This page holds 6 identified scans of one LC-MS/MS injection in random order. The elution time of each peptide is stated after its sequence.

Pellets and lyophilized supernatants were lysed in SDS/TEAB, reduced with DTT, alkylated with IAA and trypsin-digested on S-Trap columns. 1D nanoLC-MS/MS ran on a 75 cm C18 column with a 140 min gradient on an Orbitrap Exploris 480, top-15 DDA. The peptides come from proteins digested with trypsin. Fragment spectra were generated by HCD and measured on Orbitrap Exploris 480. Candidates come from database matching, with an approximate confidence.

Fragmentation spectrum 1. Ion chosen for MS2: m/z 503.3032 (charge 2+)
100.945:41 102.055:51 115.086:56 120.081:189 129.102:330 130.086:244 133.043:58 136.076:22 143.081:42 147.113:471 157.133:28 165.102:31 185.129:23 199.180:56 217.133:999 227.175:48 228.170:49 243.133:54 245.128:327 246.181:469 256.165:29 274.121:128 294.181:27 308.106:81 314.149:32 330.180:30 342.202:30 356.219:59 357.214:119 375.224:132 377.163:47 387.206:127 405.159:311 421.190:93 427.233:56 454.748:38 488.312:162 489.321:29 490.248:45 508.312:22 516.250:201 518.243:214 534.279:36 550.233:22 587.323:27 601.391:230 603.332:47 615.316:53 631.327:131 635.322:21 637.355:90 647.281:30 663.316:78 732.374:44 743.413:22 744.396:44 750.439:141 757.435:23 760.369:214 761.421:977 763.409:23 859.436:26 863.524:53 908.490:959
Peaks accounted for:
147.113: y1+
294.181: y2+
508.312: y4+
637.355: y5+
750.439: y6+
863.524: y7+
143.081: b2+
256.165: b3+
129.102: y1-H2O+
130.086: y1-NH3+
115.086: a2+
228.170: a3+
102.055: imm(E)
120.081: imm(F)
Leading candidate: AAIIETLFK, probability 0.99
Eluted at 83.3 min

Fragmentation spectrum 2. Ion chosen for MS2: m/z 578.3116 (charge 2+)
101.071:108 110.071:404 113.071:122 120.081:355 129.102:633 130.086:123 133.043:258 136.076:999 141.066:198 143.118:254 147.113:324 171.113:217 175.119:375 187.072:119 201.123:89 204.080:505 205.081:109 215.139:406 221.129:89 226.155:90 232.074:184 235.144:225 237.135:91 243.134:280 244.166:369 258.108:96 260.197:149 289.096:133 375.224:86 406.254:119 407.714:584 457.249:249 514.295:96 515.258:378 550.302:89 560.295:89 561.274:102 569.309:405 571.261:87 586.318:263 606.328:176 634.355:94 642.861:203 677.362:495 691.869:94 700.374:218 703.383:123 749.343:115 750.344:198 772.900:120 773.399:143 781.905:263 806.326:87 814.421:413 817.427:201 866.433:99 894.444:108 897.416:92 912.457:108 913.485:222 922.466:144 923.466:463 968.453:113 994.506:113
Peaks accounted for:
147.113: y1+
244.166: y2+
606.328: y5+
677.362: y6+
814.421: y7+
407.714: y7++
913.485: y8+
457.249: y8++
243.134: b2+
550.302: b5+
912.457: b8+
129.102: y1-H2O+
130.086: y1-NH3+
226.155: y2-H2O+
894.444: b8-H2O+
215.139: a2+
569.309: prec-H2O++
110.071: imm(H)
120.081: imm(F)
Leading candidate: EIVHAFTNPK, probability 0.99
Eluted at 44.5 min

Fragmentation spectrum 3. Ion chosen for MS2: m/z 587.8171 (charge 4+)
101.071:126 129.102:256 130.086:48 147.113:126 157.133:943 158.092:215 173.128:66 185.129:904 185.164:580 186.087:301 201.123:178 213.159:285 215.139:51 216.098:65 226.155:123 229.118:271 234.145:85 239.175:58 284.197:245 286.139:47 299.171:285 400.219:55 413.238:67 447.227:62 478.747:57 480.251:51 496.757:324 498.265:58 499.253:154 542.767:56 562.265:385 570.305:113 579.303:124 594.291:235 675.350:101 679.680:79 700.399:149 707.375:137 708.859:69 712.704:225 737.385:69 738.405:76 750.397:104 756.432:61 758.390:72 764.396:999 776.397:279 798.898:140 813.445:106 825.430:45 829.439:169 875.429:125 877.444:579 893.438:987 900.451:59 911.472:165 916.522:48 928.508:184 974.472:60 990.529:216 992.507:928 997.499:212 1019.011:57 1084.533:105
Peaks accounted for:
147.113: y1+
737.385: y6+
900.451: y7+
997.499: y8+
499.253: y8++
1084.533: y9+
542.767: y9++
798.898: y14++
911.472: y16++
1019.011: y18++
679.680: y18+++
712.704: y19+++
750.397: y20+++
213.159: b2+
129.102: y1-H2O+
130.086: y1-NH3+
185.164: a2+
101.071: imm(Q)
Leading candidate: VLVSQPKPASEKSPYYDIAQK, probability 0.99
Likely co-fragmented peptide: AIVEGINM[Oxidation]VSK/2 at m/z 588.82, with b2+ 185.129, y2+ 234.145, b3+ 284.197, b4+ 413.238, y4+ 480.251, y5+ 594.291, y6+ 707.375, y7+ 764.396, y8+ 893.438, y9+ 992.507
Eluted at 51.5 min

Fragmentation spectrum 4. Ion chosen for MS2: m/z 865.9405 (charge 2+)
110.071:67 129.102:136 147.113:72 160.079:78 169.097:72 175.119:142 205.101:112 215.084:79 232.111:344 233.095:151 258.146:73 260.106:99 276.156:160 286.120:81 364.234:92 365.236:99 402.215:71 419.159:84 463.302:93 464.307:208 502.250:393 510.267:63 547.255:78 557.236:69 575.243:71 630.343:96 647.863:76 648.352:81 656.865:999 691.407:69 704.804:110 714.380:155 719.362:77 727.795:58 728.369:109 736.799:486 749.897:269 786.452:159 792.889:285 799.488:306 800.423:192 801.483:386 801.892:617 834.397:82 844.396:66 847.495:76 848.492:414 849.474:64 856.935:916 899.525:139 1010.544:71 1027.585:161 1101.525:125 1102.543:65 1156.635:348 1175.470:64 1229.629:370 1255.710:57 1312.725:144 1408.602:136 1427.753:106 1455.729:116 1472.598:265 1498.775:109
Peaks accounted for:
147.113: y1+
276.156: y2+
502.250: y4+
630.343: y5+
786.452: y6+
899.525: y7+
1027.585: y8+
1156.635: y9+
1255.710: y10+
1312.725: y11+
656.865: y11++
1427.753: y12+
714.380: y12++
1498.775: y13+
749.897: y13++
800.423: y14++
233.095: b2+
419.159: b4+
575.243: b6+
1101.525: b10+
1229.629: b11+
1455.729: b13+
728.369: b13++
792.889: b14++
129.102: y1-H2O+
258.146: y2-H2O+
1010.544: y8-NH3+
647.863: y11-H2O++
648.352: y11-NH3++
215.084: b2-H2O+
286.120: b3-H2O+
557.236: b6-H2O+
719.362: b13-H2O++
205.101: a2+
547.255: a6+
856.935: prec-H2O++
Leading candidate: MTADGVEQLRKPEEK, probability 0.99
Eluted at 40.9 min

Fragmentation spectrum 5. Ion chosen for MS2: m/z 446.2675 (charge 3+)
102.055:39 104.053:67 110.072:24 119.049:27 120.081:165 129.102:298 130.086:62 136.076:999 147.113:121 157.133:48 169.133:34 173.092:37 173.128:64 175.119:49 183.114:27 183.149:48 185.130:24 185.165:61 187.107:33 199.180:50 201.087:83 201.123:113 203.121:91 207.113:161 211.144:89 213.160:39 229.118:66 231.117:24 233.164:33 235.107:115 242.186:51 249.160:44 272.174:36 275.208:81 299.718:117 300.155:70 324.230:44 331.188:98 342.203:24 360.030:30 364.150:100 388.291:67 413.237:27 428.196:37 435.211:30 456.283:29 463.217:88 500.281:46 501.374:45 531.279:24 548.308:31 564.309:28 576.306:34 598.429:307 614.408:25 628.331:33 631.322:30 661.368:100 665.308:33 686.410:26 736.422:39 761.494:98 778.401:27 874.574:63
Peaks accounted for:
147.113: y1+
275.208: y2+
388.291: y3+
501.374: y4+
598.429: y5+
299.718: y5++
761.494: y6+
874.574: y7+
235.107: b2+
364.150: b3+
463.217: b4+
576.306: b5+
129.102: y1-H2O+
130.086: y1-NH3+
207.113: a2+
548.308: a5+
173.092: int(AE-CO)
183.149: int(PL-CO)
185.165: int(VL-CO)
201.087: int(AE)
201.123: int(EV-CO)
211.144: int(PL)
213.160: int(VL)
229.118: int(EV)
242.186: int(IK)
300.155: int(AEV)
324.230: int(PLI)
342.203: int(EVL)
413.237: int(AEVL)
102.055: imm(E)
136.076: imm(Y)
Leading candidate: YAEVLYPLIKK, probability 0.99
Eluted at 68.0 min

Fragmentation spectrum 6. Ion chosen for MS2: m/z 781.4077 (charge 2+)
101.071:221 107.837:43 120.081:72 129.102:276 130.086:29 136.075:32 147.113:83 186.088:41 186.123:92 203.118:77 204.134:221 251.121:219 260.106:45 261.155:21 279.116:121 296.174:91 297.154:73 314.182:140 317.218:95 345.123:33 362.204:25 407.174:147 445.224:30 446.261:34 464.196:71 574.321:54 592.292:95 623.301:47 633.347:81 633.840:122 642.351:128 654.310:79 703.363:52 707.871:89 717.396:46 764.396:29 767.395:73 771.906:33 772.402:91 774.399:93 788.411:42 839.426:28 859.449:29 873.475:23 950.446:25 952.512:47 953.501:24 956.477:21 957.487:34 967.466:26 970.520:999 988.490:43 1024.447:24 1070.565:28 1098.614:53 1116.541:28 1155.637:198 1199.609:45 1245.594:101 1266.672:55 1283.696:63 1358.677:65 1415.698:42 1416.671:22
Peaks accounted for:
147.113: y1+
204.134: y2+
317.218: y3+
446.261: y4+
574.321: y5+
703.363: y6+
774.399: y7+
873.475: y8+
970.520: y9+
1098.614: y10+
1155.637: y11+
1283.696: y12+
642.351: y12++
707.871: y13++
279.116: b2+
407.174: b3+
464.196: b4+
592.292: b5+
788.411: b7+
859.449: b8+
988.490: b9+
1116.541: b10+
1245.594: b11+
623.301: b11++
1358.677: b12+
1415.698: b13+
129.102: y1-H2O+
130.086: y1-NH3+
186.123: y2-H2O+
952.512: y9-H2O+
953.501: y9-NH3+
1266.672: y12-NH3+
633.347: y12-H2O++
633.840: y12-NH3++
251.121: a2+
772.402: prec-H2O++
186.088: int(QG)
260.106: int(MQ)
314.182: int(QGK)
445.224: int(MQGK)
654.310: int(PVAEQE)
101.071: imm(Q)
120.081: imm(F)
Leading candidate: FMQGKPVAEQEIGK, probability 0.99
Eluted at 45.2 min